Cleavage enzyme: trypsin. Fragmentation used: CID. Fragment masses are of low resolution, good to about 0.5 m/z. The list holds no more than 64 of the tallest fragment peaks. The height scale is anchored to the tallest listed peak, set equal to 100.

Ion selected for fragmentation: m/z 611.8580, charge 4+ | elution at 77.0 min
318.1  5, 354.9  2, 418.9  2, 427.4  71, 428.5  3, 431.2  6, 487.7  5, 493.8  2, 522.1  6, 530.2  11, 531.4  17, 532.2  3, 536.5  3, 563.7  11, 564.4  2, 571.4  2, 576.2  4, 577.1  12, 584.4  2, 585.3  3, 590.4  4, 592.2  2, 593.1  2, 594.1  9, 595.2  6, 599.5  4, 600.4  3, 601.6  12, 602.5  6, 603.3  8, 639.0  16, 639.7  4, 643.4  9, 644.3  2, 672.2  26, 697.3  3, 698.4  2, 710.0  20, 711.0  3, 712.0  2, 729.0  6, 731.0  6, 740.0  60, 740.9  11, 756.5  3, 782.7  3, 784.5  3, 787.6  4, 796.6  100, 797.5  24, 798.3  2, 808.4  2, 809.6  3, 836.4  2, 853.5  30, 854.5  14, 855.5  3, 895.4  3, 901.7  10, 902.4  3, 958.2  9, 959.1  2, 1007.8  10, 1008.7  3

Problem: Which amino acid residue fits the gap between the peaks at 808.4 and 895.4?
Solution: The peaks are 87.0 apart, matching serine (S) with residue mass 87.0.

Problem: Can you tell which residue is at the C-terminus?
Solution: Lysine (K).

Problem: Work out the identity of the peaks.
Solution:
318.1: y3
431.2: y4
530.2: y5
643.4: y6
756.5: y7
853.5: y8
427.4: y8^2+
808.4: b7
895.4: b8
740.0: b14^2+
796.6: b15^2+
531.4: b15^3+
563.7: b16^3+
901.7: b17^2+
601.6: b17^3+
958.2: b18^2+
639.0: b18^3+
1007.8: b19^2+
672.2: b19^3+
710.0: b20^3+
644.3: y6 M+1
854.5: y8 M+1

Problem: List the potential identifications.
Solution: SELHDLLSKPSLTGIPLLVIGNK
ID confidence: firm

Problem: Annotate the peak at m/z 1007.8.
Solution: The signal at m/z 1007.8 corresponds to b19^2+, namely the first 19 residues (SELHDLLSKPSLTGIPLLV), charge 2+.

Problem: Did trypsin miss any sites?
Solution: Missed cleavages: none.

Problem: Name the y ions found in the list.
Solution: y3, y4, y5, y6, y7 and y8.

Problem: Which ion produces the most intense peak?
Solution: m/z 796.6 is due to b15^2+, that is, the first 15 residues (SELHDLLSKPSLTGI), charge 2+.